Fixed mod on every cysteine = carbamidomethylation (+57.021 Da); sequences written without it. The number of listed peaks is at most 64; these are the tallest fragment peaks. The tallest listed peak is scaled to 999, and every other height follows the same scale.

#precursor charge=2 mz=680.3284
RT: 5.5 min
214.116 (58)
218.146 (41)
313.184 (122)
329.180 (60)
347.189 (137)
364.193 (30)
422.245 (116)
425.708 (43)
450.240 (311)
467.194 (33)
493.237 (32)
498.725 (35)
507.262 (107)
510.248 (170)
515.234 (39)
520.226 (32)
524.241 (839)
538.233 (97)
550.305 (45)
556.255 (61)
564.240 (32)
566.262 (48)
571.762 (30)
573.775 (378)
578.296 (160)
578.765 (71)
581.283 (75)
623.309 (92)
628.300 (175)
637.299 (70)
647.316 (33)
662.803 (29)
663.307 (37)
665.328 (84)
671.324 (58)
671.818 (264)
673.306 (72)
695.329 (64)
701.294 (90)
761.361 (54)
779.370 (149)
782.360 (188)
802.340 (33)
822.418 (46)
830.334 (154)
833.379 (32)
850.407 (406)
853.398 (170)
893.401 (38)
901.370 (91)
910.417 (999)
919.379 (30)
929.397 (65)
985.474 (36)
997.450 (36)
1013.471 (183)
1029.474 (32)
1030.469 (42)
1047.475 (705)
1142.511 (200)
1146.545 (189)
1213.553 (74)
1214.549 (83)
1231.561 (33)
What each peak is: y(2) at 218.146, y(3) at 347.189, y(4) at 510.248, y(5) at 581.283, y(6) at 695.329, y(7) at 782.360, y(8) at 853.398, y(9) at 910.417, y(10) at 1047.475, y(10)^2+ at 524.241, y(11) at 1146.545, y(11)^2+ at 573.775, y(12)^2+ at 623.309, b(2) at 214.116, b(3) at 313.184, b(4) at 450.240, b(5) at 507.262, b(6) at 578.296, b(7) at 665.328, b(8) at 779.370, b(9) at 850.407, b(9)^2+ at 425.708, b(10) at 1013.471, b(11) at 1142.511, b(11)^2+ at 571.762, b(12) at 1213.553, y(3)-18 at 329.180, y(10)-18 at 1029.474, y(10)-18^2+ at 515.234, b(7)-18 at 647.316, b(8)-18 at 761.361, b(9)-17 at 833.379, b(10)-17^2+ at 498.725, a(4) at 422.245, a(6) at 550.305, a(9) at 822.418, a(10) at 985.474, precursor-18^2+ at 671.324, precursor-17^2+ at 671.818, y(10)-18 isotope at 1030.469, b(12) isotope at 1214.549
Top candidate: NVVHGASNAYEAK
Confidence: 99%
Alternatives: none in contention
Theoretical neutral mass: 1358.6579 Da; Explained intensity: 83%; Bonds covered: 12 of 12; Neutral mass: 1358.642 Da

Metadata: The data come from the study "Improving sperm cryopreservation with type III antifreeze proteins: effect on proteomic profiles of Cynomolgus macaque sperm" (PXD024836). Recorded for this sample: organism: Macaca fascicularis; material: sperm. Enzyme: trypsin. The mass spectrometer used for acquisition was timsTOF Pro.